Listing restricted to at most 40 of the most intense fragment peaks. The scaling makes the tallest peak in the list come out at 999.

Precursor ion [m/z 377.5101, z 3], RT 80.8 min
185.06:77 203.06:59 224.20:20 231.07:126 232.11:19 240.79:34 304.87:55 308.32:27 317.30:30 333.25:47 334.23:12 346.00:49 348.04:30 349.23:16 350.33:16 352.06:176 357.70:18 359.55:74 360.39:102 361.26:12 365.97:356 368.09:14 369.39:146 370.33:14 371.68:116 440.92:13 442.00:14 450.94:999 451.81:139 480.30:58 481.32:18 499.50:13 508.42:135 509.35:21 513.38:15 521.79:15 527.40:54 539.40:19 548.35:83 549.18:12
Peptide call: DDYEKFWK (0.99)
Elemental formula: C54H71N11O16; Calculated mass: 1129.5080 Da; Explained intensity: 68%
Peak annotations: 203.06: a2 | 231.07: b2 | 304.87: y4++ | 333.25: y2 | 360.39: y5-H2O++ | 365.97: a3 | 369.39: y5++ | 371.68: p-H2O+++ | 450.94: y6++ | 480.30: y3 | 481.32: y3 isotope | 508.42: y7++

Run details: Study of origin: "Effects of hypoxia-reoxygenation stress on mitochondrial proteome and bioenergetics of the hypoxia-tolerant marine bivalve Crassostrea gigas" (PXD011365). Sample: Magallana gigas. Sample details: material: gill mitochondria; extract: phosphoprotein-enriched mitochondrial proteins. Digestion: trypsin. Fragmentation technique: CID. Low-resolution MS/MS; allow 0.5 m/z on fragment masses.